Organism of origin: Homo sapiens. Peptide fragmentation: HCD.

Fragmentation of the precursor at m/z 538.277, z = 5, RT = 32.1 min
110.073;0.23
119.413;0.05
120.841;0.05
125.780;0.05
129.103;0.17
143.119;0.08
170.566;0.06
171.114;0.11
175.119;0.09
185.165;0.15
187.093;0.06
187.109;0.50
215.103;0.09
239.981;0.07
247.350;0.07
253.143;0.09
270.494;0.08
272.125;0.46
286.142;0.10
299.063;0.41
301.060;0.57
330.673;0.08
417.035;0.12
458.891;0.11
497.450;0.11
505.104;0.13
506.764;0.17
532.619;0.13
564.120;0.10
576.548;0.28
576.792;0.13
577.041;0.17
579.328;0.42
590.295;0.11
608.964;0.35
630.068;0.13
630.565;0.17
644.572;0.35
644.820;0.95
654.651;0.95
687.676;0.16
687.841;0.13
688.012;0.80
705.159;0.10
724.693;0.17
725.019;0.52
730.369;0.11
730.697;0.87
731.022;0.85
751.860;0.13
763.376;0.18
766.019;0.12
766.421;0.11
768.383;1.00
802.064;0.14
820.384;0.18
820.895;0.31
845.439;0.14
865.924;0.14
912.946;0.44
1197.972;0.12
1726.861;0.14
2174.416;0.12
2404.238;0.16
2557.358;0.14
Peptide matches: {"LGDVIEVHGKHEERQDEHGFISR": "99%"}
Mods: none | Chemical formula: C115H179N37O38 | Protein match: Alpha-crystallin B chain (CRYAB, P02511) | Precursor neutral mass: 2686.349 Da | Order not shown by the fragments: L1-G2, G9-K10, E12-D16, E17-H18, G19-S22
Assigned peaks: y19^3+ = 768.38, y16^3+ = 654.65, y18^3+ = 730.70, internal GDV = 272.13, y15^2+ = 912.95, y5 = 579.33, y15^3+ = 608.96, H immonium = 110.07, y13^2+ = 820.38, y17^3+ = 687.68, y7 = 845.44, y12^2+ = 751.86, b2 = 171.11, b3 = 286.14, y4-NH3^2+ = 253.14, y1 = 175.12, a2 = 143.12